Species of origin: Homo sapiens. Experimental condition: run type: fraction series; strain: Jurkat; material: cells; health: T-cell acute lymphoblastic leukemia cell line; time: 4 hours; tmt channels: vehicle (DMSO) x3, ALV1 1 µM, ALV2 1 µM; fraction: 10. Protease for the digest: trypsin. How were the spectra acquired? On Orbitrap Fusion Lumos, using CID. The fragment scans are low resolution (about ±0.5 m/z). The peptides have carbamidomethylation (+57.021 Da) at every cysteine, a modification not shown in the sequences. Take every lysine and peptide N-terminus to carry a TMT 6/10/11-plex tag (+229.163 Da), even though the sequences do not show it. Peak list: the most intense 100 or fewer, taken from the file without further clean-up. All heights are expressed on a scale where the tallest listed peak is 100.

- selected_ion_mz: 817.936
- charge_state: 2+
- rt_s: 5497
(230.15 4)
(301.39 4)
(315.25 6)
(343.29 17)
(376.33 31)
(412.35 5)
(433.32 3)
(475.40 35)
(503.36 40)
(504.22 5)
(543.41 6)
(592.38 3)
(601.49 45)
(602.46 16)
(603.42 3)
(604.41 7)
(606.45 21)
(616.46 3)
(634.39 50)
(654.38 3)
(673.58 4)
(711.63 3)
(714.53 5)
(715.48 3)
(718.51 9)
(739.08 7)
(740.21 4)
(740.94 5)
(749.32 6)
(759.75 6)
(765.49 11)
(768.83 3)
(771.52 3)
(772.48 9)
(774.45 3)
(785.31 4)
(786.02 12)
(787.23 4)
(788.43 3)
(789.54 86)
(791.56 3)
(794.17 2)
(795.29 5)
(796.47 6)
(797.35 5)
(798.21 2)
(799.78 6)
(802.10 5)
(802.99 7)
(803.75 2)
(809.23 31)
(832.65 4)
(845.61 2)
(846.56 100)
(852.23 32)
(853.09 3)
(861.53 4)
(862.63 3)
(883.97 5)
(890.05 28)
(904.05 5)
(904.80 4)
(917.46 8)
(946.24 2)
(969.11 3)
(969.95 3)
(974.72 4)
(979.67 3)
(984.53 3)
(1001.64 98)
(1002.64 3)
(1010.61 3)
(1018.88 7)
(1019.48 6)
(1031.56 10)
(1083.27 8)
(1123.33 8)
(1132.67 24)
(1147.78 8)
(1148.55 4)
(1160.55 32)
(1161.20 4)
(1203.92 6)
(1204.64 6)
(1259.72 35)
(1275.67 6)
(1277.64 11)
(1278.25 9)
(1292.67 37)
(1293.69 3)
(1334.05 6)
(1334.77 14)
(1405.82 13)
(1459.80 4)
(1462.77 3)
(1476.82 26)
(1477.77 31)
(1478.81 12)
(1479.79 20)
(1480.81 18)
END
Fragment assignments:
* 376.33 = y1 +K
* 604.41 = y3 +EV
* 718.51 = y4 +N
* 789.54 = y5 +A
* 1001.64 = y7 +PD
* 1132.67 = y8 +M
* 1292.67 = y9 +C
* 343.29 = b1 +L
* 503.36 = b2 +C
* 634.39 = b3 +M
* 846.56 = b5 +PD
* 917.46 = b6 +A
* 1031.56 = b7 +N
* 1160.55 = b8 +E
* 1259.72 = b9 +V
* 771.52 = y5-H2O
* 772.48 = y5-NH3
* 1275.67 = y9-NH3
* 616.46 = b3-H2O
* 315.25 = a1
* 606.45 = a3
* 475.40 = y2 or a2
* 809.23 = prec-H2O++
* 504.22 = b2 isotope
* 1002.64 = y7 isotope
* 1293.69 = y9 isotope
Candidate peptides: {"LCMPDANEVK": 0.99}
Theoretical neutral mass: 1633.8573 Da
Intensity explained: 56%
Backbone bonds with an ion: 8 of 9
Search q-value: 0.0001
Order not fixed by the main ion series: P4-D5